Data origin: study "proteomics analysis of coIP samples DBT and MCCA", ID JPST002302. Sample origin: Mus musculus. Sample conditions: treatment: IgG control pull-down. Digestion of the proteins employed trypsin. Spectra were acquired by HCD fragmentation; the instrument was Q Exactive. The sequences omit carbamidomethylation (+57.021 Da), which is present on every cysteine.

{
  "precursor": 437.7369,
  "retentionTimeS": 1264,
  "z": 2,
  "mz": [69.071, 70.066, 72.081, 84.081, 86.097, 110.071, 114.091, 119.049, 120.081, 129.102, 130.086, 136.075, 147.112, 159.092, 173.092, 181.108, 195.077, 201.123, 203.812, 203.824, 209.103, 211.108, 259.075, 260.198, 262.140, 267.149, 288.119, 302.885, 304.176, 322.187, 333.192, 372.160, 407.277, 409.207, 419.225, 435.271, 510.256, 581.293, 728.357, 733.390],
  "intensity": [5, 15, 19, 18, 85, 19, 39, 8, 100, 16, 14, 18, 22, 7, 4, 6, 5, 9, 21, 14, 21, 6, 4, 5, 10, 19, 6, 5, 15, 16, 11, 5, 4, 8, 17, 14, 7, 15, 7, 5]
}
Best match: [Acetyl]-VSAEIWK
Estimated confidence: 0.25
Could also be: [Acetyl]-VSAELWK (prob. 0.25)
Fragment ions under the best match: [(147.112, "y1+"), (333.192, "y2+"), (733.390, "y6+"), (728.357, "b6+"), (129.102, "y1-H2O+"), (130.086, "y1-NH3+"), (211.108, "b2-H2O+"), (114.091, "a1+"), (201.123, "a2+"), (288.119, "SAE internal"), (72.081, "imm V"), (84.081, "imm K-NH3"), (86.097, "imm L/I"), (159.092, "imm W")]